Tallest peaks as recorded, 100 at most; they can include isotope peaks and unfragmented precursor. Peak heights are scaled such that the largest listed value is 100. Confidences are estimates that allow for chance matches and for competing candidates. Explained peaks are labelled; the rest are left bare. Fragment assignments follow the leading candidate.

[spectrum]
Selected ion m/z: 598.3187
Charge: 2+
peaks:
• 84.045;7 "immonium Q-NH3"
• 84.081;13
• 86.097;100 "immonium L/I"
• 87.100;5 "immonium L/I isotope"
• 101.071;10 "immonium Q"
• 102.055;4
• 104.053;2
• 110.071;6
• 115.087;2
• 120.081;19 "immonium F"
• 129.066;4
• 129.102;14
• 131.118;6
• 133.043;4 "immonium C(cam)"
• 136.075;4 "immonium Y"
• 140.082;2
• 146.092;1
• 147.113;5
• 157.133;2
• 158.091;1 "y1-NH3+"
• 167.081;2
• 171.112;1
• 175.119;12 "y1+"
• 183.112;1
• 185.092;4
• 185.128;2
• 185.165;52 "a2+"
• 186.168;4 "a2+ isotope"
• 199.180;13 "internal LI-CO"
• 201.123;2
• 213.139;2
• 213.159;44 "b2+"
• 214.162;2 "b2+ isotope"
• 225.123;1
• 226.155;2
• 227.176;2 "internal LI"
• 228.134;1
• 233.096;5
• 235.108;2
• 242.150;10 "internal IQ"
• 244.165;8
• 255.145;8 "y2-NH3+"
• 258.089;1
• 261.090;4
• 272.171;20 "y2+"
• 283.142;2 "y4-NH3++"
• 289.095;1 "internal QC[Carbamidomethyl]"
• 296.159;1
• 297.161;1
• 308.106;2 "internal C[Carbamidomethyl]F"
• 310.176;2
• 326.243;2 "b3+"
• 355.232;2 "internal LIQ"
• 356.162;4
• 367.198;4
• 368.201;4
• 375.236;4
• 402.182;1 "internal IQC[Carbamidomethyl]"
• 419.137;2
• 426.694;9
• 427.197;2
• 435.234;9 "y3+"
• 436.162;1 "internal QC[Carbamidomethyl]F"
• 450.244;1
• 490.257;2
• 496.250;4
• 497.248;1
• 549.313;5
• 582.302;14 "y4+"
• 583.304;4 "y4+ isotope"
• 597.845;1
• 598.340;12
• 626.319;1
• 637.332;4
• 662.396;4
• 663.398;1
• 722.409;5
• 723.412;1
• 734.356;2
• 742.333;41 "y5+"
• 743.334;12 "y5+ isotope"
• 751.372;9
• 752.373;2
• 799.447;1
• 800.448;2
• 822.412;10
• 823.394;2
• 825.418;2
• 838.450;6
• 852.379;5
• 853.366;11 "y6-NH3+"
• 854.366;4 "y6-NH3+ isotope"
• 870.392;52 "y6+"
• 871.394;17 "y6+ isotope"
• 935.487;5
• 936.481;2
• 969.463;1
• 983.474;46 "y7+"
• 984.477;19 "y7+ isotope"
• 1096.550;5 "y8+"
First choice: VLIQC[Carbamidomethyl]FYPR (0.99)
Modifications: carbamidomethylation on C5; Chemical formula: C56H86N14O13S; Residues the ladder does not order: none

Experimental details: Species: Xenopus tropicalis. Sample details: material: whole embryo lysate, soluble fraction; genotype: mink1 crispant; treatment: Cas9 with mink1 sgRNA injection; time: stage 12. Spectra were acquired on LTQ Orbitrap Elite.